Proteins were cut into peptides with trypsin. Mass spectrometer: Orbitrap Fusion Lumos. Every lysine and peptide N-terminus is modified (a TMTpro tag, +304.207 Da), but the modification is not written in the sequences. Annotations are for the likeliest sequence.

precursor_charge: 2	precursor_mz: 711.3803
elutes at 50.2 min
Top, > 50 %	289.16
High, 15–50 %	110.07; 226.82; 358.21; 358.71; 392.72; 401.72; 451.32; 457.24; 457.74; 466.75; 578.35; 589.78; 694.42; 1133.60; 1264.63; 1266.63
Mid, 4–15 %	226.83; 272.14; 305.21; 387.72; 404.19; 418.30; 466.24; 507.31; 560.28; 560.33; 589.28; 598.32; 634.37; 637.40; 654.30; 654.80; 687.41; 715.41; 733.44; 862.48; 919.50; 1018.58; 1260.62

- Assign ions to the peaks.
  272.14 y2-NH3, 289.16 y2, 305.21 intact tag, 404.19 y3, 418.30 b1, 560.28 y5, 634.37 b3, 733.44 b4, 862.48 b5, 919.50 b6, 1018.58 b7, 1133.60 b8

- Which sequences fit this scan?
  LSEVEGVN[+0.9840]NR
Match probability: 0.99
Close rivals: none in contention